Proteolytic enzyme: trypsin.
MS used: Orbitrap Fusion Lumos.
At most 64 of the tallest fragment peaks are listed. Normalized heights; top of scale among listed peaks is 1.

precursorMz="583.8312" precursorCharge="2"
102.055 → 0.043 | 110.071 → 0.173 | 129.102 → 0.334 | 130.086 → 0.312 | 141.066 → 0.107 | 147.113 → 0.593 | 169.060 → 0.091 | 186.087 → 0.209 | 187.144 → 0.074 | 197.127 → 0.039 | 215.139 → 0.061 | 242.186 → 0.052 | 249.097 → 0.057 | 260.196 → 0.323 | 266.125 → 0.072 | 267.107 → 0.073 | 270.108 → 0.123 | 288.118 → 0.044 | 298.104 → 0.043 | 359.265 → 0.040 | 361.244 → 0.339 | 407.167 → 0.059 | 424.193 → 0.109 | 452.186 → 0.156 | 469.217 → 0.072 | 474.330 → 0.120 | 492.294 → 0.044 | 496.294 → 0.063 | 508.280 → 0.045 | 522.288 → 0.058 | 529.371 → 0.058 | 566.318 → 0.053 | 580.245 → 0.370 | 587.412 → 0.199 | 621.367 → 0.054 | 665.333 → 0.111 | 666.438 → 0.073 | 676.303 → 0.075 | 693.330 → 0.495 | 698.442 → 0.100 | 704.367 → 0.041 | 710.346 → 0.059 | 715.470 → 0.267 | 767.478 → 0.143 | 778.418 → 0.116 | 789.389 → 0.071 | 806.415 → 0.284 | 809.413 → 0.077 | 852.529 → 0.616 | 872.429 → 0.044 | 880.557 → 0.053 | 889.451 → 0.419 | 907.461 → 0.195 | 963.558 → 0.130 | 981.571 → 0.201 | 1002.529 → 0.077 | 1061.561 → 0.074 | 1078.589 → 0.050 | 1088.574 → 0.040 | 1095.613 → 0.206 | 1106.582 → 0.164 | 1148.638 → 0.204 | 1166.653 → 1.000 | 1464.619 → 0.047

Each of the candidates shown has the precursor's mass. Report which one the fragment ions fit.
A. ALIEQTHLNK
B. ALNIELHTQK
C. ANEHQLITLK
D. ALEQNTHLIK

The answer is ANEHQLITLK, option C.

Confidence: very high
Peak labels: imm E 102.055, imm H 110.071, y1-H2O 129.102, y1-NH3 130.086, y1 147.113, b2-NH3 169.060, b2 186.087, int. IT-CO 187.144, int. IT-H2O 197.127, int. IT 215.139, y2-H2O 242.186, int. EH-H2O 249.097, y2 260.196, int. HQ 266.125, int. EH 267.107, b3-NH3 298.104, y3 361.244, a4 424.193, b4 452.186, y4 474.330, int. HQLI 492.294, b5 580.245, y5 587.412, a6 665.333, b6-NH3 676.303, b6 693.330, y6-NH3 698.442, y6 715.470, a7 778.418, b7-NH3 789.389, b7 806.415, y7 852.529, b8-H2O 889.451, b8 907.461, y8-H2O 963.558, y8 981.571, b9-H2O 1002.529, y9-NH3 1078.589, y9 1095.613, precursor 1166.653